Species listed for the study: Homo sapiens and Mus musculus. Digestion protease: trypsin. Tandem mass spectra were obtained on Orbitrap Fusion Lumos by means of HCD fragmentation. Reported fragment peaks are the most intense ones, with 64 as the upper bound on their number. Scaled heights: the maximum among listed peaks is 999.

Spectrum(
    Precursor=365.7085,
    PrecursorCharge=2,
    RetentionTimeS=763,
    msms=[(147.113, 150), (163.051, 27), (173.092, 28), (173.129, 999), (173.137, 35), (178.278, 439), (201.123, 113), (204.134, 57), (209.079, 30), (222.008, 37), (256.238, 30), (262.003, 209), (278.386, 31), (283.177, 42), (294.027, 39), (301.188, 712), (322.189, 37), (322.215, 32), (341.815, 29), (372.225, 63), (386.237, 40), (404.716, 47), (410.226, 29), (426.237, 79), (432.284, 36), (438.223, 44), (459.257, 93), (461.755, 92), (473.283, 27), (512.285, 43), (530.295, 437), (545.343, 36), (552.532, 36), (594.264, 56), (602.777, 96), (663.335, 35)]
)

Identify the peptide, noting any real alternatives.
SIASAPGK - 99%

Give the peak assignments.
y1	147.11
y2	204.13
y3	301.19
y4	372.23
y5	459.26
y6	530.30
y7++	322.19
b2	201.12
y3-H2O	283.18
y6-H2O	512.29
a2	173.13

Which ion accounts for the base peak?
The signal at m/z 173.129 is annotated a2: the first 2 residues (SI), charge 1+, minus CO.

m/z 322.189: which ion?
Ion y7++ is the peak at m/z 322.189: the last 7 residues (IASAPGK), charge 2+.

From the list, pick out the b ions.
b2.